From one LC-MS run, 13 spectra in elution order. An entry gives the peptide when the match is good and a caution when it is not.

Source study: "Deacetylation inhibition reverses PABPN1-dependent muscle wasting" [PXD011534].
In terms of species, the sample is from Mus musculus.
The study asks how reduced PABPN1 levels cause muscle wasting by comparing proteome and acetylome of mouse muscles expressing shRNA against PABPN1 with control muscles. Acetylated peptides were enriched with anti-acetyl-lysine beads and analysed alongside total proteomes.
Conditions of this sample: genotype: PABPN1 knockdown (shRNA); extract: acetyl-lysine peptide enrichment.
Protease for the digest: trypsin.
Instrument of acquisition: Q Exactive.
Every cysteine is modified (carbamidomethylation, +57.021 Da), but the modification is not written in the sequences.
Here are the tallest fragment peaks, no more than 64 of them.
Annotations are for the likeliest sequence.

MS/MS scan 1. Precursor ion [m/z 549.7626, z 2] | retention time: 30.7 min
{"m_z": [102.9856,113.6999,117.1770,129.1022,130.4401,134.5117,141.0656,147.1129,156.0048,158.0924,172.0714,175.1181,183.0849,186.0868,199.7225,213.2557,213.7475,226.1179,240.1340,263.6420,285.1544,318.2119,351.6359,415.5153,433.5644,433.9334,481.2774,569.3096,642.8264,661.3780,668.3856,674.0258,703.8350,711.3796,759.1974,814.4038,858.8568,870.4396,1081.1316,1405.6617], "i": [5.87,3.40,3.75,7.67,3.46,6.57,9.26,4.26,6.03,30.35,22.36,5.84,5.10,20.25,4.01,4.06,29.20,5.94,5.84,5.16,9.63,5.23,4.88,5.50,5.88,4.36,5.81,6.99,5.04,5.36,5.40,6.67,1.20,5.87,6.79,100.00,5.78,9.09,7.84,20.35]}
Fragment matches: {"147.1129": "y1", "318.2119": "y2", "481.2774": "y3", "711.3796": "y5", "186.0868": "b2", "129.1022": "y1-H2O", "158.0924": "a2"}
Best candidate: NASDVMYK[+43.0058]K
Est. probability: 75%

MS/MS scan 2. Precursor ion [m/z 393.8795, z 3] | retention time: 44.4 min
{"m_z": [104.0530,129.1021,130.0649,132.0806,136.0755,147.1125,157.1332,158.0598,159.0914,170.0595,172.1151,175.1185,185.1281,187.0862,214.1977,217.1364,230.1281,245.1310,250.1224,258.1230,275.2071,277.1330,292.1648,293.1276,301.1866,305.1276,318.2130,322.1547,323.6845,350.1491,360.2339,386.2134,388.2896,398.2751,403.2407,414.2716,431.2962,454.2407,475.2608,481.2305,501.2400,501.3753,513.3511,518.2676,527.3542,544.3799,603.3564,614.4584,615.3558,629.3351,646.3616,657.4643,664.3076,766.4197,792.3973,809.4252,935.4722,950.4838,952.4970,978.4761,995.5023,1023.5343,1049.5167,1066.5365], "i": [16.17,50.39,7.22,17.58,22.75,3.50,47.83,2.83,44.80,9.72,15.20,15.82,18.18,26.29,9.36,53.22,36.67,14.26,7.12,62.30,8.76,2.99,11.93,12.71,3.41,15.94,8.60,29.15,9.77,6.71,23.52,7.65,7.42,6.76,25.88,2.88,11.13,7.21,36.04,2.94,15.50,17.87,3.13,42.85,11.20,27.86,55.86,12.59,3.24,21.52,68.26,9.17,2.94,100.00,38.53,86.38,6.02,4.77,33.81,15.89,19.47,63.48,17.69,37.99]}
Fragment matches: {"175.1185": "y1", "403.2407": "y3", "518.2676": "y4", "646.3616": "y5", "323.6845": "y5 2+", "809.4252": "y6", "995.5023": "y7", "1066.5365": "y8", "185.1281": "b2", "386.2134": "y3-NH3", "501.2400": "y4-NH3", "629.3351": "y5-NH3", "792.3973": "y6-NH3", "978.4761": "y7-NH3", "1049.5167": "y8-NH3", "157.1332": "a2", "136.0755": "imm Y", "159.0914": "imm W"}
Best candidate: IAWYKDGK[+43.0058]R
Est. probability: 90%

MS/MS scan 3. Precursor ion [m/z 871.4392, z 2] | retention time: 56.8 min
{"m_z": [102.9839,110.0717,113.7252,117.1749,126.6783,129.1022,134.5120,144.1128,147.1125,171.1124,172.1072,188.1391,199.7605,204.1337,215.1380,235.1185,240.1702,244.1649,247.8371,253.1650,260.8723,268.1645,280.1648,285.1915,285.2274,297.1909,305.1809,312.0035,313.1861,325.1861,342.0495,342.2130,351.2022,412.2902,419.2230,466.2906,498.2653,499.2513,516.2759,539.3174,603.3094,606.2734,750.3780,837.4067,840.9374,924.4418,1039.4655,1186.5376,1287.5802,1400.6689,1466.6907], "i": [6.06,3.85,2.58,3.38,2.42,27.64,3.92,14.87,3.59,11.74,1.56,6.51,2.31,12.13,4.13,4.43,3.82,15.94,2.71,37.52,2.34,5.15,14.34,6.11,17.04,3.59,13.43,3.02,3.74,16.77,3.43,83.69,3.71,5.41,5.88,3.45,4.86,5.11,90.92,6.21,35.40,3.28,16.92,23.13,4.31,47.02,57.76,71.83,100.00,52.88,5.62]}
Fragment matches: {"147.1125": "y1", "204.1337": "y2", "305.1809": "y3", "419.2230": "y4", "516.2759": "y5", "603.3094": "y6", "750.3780": "y7", "837.4067": "y8", "924.4418": "y9", "1039.4655": "y10", "1186.5376": "y11", "1287.5802": "y12", "1400.6689": "y13", "171.1124": "b2", "129.1022": "y1-H2O", "498.2653": "y5-H2O", "499.2513": "y5-NH3", "215.1380": "internal-LT"}
Best candidate: GLK[+42.0106]LTFDSSFSPNTGK selected as M+1
Est. probability: 99%

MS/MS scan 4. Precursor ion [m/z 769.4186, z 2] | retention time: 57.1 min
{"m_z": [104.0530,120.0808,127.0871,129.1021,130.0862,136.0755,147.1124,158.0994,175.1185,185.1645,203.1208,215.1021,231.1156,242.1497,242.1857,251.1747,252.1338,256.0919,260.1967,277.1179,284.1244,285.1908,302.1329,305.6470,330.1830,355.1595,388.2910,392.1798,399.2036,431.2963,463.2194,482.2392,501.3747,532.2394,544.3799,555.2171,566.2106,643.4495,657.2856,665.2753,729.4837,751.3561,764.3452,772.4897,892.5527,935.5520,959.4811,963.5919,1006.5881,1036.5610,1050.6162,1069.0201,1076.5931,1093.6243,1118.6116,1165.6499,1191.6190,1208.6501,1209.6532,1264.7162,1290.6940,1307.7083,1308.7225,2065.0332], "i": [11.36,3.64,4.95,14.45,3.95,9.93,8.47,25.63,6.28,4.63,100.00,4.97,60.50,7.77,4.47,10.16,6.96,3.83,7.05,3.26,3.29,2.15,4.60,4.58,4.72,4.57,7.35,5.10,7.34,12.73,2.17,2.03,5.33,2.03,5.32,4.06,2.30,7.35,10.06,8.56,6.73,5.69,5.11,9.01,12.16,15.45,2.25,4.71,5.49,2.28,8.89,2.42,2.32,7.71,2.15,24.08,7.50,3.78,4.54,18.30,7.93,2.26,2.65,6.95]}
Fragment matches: {"147.1124": "y1", "260.1967": "y2", "431.2963": "y3", "544.3799": "y4", "643.4495": "y5", "772.4897": "y6", "935.5520": "y7", "1006.5881": "y8", "1093.6243": "y9", "1208.6501": "y10", "1307.7083": "y11", "231.1156": "b2", "330.1830": "b3", "532.2394": "b5", "129.1021": "y1-H2O", "130.0862": "y1-NH3", "242.1857": "y2-H2O", "1076.5931": "y9-NH3", "1191.6190": "y10-NH3", "1290.6940": "y11-NH3", "203.1208": "a2", "215.1021": "internal-VD", "284.1244": "internal-VDS-H2O", "285.1908": "internal-IK[+43.0058]", "302.1329": "internal-VDS", "392.1798": "internal-YEV", "463.2194": "internal-AYEV", "104.0530": "imm M", "136.0755": "imm Y", "1209.6532": "y10 iso1", "1308.7225": "y11 iso1"}
Best candidate: MVVDSAYEVIK[+43.0058]LK
Est. probability: 90%

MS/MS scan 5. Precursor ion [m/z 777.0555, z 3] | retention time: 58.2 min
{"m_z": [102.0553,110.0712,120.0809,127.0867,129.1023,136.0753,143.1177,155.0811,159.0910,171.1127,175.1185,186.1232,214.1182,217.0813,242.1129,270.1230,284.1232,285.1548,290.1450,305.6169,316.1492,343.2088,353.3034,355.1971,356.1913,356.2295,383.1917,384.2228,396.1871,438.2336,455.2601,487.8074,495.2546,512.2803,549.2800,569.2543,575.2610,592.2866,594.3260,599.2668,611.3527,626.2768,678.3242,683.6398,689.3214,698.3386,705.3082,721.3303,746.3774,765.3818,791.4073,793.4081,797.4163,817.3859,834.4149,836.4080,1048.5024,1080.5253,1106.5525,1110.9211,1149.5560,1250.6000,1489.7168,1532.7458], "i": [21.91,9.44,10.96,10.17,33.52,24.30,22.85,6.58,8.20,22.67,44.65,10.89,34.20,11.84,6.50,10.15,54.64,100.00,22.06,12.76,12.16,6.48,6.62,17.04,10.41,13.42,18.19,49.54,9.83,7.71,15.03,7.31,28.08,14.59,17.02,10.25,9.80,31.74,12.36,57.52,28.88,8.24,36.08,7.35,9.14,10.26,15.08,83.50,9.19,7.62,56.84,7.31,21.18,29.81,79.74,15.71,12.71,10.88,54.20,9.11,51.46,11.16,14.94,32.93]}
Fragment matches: {"175.1185": "y1", "290.1450": "y2", "171.1127": "b2", "285.1548": "b3", "384.2228": "b4", "455.2601": "b5", "512.2803": "b6", "611.3527": "b7", "797.4163": "b9", "1080.5253": "b12", "438.2336": "b5-NH3", "495.2546": "b6-NH3", "594.3260": "b7-NH3", "143.1177": "a2", "356.2295": "a4", "214.1182": "internal-GVG", "284.1232": "internal-GEP", "316.1492": "internal-VTD", "383.1917": "internal-VGEP", "599.2668": "internal-PGEVTD", "102.0553": "imm E"}
Best candidate: AVNVAGVGEPGEVTDVIEMK[+42.0106]DR selected as M+2
Est. probability: 90%

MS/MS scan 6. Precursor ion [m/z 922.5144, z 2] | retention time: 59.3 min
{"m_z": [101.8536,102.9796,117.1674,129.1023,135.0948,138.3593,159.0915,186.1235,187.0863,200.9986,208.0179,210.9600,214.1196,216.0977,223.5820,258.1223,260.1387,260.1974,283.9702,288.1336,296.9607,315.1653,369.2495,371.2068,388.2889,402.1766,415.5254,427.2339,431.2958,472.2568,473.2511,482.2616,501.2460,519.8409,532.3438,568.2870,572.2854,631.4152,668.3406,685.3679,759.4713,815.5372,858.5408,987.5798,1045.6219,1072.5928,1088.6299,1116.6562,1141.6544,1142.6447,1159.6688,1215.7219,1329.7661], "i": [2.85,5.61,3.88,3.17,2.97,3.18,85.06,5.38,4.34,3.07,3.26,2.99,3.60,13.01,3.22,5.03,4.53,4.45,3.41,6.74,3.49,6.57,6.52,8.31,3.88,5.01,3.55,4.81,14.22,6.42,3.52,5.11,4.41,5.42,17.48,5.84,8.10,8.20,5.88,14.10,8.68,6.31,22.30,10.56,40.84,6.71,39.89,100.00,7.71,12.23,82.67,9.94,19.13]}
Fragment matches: {"260.1974": "y2", "431.2958": "y3", "532.3438": "y4", "631.4152": "y5", "759.4713": "y6", "858.5408": "y7", "987.5798": "y8", "1088.6299": "y9", "1159.6688": "y10", "371.2068": "b3", "472.2568": "b4", "685.3679": "b6", "129.1023": "y1-H2O", "1141.6544": "y10-H2O", "1142.6447": "y10-NH3", "568.2870": "b5-H2O", "668.3406": "b6-NH3", "186.1235": "internal-NV-CO", "214.1196": "internal-NV", "216.0977": "internal-TN", "258.1223": "internal-AW", "260.1387": "internal-WT-CO", "288.1336": "internal-WT", "315.1653": "internal-TNV", "402.1766": "internal-WTN", "501.2460": "internal-WTNV", "159.0915": "imm W"}
Best candidate: LAWTNVATEVQVTK[+43.0058]LK
Est. probability: 90%

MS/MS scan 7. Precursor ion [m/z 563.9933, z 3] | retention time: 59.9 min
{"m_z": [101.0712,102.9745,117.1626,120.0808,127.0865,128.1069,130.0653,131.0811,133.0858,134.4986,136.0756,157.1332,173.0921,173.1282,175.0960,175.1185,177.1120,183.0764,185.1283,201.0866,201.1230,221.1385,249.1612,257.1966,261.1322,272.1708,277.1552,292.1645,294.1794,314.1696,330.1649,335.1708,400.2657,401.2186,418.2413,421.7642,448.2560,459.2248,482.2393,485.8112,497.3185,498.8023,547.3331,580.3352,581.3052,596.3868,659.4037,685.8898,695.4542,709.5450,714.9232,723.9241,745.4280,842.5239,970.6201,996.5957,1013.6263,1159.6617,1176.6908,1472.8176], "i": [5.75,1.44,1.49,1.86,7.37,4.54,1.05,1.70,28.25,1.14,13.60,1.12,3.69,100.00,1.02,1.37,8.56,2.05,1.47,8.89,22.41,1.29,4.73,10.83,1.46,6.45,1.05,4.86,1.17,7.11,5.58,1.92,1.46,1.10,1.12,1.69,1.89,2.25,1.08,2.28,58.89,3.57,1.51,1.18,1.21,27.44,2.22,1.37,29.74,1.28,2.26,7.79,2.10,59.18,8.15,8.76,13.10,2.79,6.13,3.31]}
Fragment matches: {"175.1185": "y1", "272.1708": "y2", "400.2657": "y3", "497.3185": "y4", "249.1612": "y4 2+", "596.3868": "y5", "695.4542": "y6", "842.5239": "y7", "421.7642": "y7 2+", "1013.6263": "y8", "1176.6908": "y9", "745.4280": "y12 2+", "201.1230": "b2", "330.1649": "b3", "996.5957": "y8-NH3", "498.8023": "y8-NH3 2+", "1159.6617": "y9-NH3", "580.3352": "y9-NH3 2+", "1472.8176": "y12-NH3", "173.1282": "a2", "157.1332": "internal-AL-CO", "173.0921": "internal-EA-CO", "183.0764": "internal-EA-H2O", "185.1283": "internal-AL", "201.0866": "internal-EA", "277.1552": "internal-LY", "314.1696": "internal-EAL", "335.1708": "internal-YK[+43.0058]", "418.2413": "internal-K[+43.0058]FV", "448.2560": "internal-LYK[+43.0058]", "482.2393": "internal-YK[+43.0058]F", "581.3052": "internal-YK[+43.0058]FV", "120.0808": "imm F", "136.0756": "imm Y"}
Best candidate: TVEALYK[+43.0058]FVVPKPR
Est. probability: 85%

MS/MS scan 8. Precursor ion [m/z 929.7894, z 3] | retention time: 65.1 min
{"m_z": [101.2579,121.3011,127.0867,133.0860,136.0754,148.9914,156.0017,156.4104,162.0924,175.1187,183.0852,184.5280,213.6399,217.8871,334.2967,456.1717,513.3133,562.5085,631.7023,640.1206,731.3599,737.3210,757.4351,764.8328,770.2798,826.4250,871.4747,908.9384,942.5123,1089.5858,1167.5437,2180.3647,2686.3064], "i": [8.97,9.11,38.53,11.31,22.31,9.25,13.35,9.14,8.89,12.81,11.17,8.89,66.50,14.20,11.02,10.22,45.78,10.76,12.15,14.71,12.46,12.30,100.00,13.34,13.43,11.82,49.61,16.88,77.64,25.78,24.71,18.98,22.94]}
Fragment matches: {"175.1187": "y1", "513.3133": "y5", "757.4351": "y7", "871.4747": "y8", "942.5123": "y9", "1089.5858": "y10", "737.3210": "b7", "136.0754": "imm Y"}
Best candidate: GHQDVEAAQAEYVEK[+42.0106]FANPFPAAVR selected as M+1
Est. probability: 85%

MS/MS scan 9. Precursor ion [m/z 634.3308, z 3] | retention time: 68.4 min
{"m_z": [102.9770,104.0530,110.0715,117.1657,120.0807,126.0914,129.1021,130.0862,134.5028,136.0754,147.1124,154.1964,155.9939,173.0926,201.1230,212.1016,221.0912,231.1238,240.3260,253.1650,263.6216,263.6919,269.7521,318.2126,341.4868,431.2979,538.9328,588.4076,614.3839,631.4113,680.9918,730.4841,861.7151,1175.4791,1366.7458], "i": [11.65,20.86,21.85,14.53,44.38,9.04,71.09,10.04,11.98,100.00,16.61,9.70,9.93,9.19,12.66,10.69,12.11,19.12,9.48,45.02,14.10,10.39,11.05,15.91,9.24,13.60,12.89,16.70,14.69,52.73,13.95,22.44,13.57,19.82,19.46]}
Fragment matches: {"147.1124": "y1", "318.2126": "y2", "431.2979": "y3", "631.4113": "y5", "730.4841": "y6", "1366.7458": "y11", "221.0912": "b2", "129.1021": "y1-H2O", "130.0862": "y1-NH3", "614.3839": "y5-NH3", "173.0926": "internal-AT", "201.1230": "internal-SL", "104.0530": "imm M", "136.0754": "imm Y"}
Best candidate: YGAATANYMEVVSLLK[+43.0058]K
Est. probability: 40%

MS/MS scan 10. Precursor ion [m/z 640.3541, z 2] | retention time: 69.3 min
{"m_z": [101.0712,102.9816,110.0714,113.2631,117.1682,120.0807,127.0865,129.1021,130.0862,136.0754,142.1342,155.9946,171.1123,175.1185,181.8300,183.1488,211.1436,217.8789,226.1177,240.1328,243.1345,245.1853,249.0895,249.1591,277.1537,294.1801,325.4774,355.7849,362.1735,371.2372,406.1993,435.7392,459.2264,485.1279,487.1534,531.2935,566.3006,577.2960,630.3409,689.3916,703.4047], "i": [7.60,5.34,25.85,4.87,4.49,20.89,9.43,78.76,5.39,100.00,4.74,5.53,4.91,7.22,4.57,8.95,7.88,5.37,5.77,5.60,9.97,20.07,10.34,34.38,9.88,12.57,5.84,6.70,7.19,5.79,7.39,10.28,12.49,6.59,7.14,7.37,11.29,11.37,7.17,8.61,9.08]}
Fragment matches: {"245.1853": "y2", "703.4047": "y6", "277.1537": "b2", "406.1993": "b3", "435.7392": "b7-NH3 2+", "249.1591": "a2", "362.1735": "internal-ITM[+15.9949]", "459.2264": "internal-PITM[+15.9949]", "136.0754": "imm Y"}
Best candidate: YLEK[+42.0106]PITM[+15.9949]LL selected as M+1
Est. probability: 30%
Competing matches: YLEK[+42.0106]P[+15.9949]ITMLL selected as M+1 (confidence 10%)

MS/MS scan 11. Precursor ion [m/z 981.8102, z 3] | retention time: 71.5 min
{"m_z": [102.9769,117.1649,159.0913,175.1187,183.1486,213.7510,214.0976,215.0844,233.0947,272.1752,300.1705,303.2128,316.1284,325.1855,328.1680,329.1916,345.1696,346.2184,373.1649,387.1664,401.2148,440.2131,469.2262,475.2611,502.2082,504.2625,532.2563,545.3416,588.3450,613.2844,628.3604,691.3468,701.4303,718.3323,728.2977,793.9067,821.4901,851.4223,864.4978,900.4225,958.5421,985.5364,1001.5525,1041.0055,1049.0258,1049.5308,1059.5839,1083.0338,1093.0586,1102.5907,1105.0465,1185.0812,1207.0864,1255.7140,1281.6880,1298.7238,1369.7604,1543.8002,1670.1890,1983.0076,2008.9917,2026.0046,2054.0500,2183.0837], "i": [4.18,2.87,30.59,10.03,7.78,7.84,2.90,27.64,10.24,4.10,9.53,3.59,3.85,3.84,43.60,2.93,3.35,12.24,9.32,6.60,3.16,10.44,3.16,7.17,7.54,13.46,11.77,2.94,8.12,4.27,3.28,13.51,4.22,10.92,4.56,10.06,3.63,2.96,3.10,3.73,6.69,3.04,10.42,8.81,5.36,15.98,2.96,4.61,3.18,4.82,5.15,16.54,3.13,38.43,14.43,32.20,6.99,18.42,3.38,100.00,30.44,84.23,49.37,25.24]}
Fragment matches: {"175.1187": "y1", "346.2184": "y2", "475.2611": "y3", "588.3450": "y4", "701.4303": "y5", "864.4978": "y6", "1001.5525": "y7", "1102.5907": "y8", "1298.7238": "y10", "1369.7604": "y11", "793.9067": "y13 2+", "851.4223": "y14 2+", "2026.0046": "y17", "1049.0258": "y18 2+", "233.0947": "b2", "532.2563": "b4", "718.3323": "b5", "329.1916": "y2-NH3", "1281.6880": "y10-NH3", "2008.9917": "y17-NH3", "1105.0465": "y19-NH3 2+", "215.0844": "b2-H2O", "328.1680": "b3-H2O", "504.2625": "a4", "272.1752": "internal-LW-CO", "300.1705": "internal-LW", "316.1284": "internal-WE", "325.1855": "internal-PLN", "345.1696": "internal-WW-CO", "373.1649": "internal-WW", "387.1664": "internal-WEA", "401.2148": "internal-TLW", "440.2131": "internal-PLND", "502.2082": "internal-WWE", "159.0913": "imm W"}
Best candidate: MTLWWEAPLNDGCAPVTHYIIEK[+43.0058]R
Est. probability: 90%

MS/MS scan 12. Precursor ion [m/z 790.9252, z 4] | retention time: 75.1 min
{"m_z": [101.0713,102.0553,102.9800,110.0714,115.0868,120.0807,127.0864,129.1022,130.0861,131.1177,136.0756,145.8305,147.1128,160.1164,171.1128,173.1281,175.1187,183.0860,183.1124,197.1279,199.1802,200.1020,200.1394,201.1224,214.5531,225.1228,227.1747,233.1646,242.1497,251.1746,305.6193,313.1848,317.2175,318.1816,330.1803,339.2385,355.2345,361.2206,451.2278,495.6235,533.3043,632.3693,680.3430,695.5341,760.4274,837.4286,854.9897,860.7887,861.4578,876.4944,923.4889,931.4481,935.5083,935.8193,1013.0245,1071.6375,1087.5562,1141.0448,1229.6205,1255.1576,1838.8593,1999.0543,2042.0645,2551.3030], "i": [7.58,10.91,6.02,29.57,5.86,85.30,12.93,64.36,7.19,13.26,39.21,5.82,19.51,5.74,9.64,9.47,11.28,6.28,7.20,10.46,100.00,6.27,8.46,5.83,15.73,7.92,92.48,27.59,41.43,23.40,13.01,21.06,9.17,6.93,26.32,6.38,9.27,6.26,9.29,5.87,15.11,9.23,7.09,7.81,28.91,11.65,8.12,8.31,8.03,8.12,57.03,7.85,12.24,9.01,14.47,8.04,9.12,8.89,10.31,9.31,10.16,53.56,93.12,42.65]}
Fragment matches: {"175.1187": "y1", "533.3043": "y5", "632.3693": "y6", "760.4274": "y8", "923.4889": "y9", "227.1747": "b2", "199.1802": "a2", "313.1848": "internal-LQA", "339.2385": "internal-PLK", "355.2345": "internal-LLQ", "101.0713": "imm Q", "102.0553": "imm E", "110.0714": "imm H", "120.0807": "imm F", "136.0756": "imm Y"}
Best candidate: LLLQAAPQFHPGYPLKEK[+42.0106]YYGAVGSTLR selected as M+1
Est. probability: 30%
Competing matches: LLLQAAPQFHPGYPLK[+42.0106]EKYYGAVGSTLR selected as M+1 (confidence 15%); LLLQAAPQ[+0.9840]FHPGYPLK[+42.0106]EKYYGAVGSTLR (confidence 10%); LLLQ[+0.9840]AAPQFHPGYPLK[+42.0106]EKYYGAVGSTLR (confidence 5%)

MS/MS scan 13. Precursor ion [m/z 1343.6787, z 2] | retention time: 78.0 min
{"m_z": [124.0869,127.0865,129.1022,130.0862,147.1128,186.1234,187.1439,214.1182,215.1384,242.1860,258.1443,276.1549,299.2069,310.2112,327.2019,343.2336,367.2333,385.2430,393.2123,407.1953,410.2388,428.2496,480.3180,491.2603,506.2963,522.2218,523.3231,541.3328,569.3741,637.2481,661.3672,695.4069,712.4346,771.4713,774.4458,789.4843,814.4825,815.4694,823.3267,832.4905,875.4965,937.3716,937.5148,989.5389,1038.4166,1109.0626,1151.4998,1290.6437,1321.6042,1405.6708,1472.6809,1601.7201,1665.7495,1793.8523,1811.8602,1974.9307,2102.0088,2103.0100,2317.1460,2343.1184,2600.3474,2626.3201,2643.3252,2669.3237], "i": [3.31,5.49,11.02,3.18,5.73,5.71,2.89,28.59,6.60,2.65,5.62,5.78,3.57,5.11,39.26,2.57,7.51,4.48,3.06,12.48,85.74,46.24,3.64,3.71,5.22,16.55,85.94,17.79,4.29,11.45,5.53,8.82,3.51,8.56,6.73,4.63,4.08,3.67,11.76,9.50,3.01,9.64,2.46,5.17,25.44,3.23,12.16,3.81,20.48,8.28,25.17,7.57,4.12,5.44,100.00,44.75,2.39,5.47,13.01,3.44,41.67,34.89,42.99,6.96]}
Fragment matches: {"186.1234": "b2", "2317.1460": "b22-NH3"}
Best candidate: KGSISGISMVLAAYVVFSYCISYK[+42.0106] selected as M+1
Est. probability: 30%
Competing matches: VSNGILKAIQTELNMNPPDCKTDK (confidence 5%)